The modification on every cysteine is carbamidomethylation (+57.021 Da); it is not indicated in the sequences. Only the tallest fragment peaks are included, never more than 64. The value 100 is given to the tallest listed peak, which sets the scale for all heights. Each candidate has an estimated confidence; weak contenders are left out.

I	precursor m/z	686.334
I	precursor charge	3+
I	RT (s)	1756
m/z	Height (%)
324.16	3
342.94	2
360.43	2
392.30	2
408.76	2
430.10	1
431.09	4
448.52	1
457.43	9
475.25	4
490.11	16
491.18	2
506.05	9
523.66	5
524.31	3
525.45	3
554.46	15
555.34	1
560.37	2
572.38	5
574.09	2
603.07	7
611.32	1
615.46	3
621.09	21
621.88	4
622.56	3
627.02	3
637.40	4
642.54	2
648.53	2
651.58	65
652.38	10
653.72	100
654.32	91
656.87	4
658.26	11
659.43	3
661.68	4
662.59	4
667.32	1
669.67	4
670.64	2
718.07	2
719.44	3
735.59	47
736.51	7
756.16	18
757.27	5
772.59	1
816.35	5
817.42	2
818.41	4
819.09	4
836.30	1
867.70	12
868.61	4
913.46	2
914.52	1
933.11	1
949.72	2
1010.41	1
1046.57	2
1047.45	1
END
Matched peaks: y6 = 719.44; y7 +P = 816.35; y8++ +P = 457.43; y9++ +P = 506.05; y10++ +P = 554.46; y11++ +P = 603.07; y12++ +P = 651.58; y14++ +PA = 735.59; y16++ +PS[Phospho] = 867.70; b2 +RS[Phospho] = 324.16; b6 = 756.16; b4-H3PO4 = 490.11; b6-H3PO4 = 658.26; b9-H3PO4++ = 475.25; b10-H3PO4 = 1046.57; b10-H3PO4++ = 523.66; b11-H3PO4++ = 572.38; b12-H3PO4++ or b11++ = 621.09; parent-H3PO4+++ = 653.72; b4-H3PO4 isotope = 491.18; b6-H3PO4 isotope = 659.43; b6 isotope = 757.27; y7 isotope = 817.42
Best match: RS[Phospho]PS[Phospho]PAPPPPPPPPPPRR - 99%
Mods: phosphorylation on S2 and phosphorylation on S4; Explained intensity: 65%; Source protein: Serine/arginine repetitive matrix protein 1 (Srrm1, Q52KI8); Position in protein: 571-588; Observed mass: 2055.980 Da; Order taken from the database: R1-S2, P3-S4, P5-A6, P13-R18

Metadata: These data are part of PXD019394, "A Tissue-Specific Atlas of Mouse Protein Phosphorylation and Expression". The sample material stems from Mus musculus. Sample details: run type: fraction series; material: testis; extract: phosphopeptides, SCX-IMAC enrichment; fraction: 12. Digestion was done with trypsin. Setup: LTQ Orbitrap, CID. Expect fragment mass errors of up to 0.5 m/z.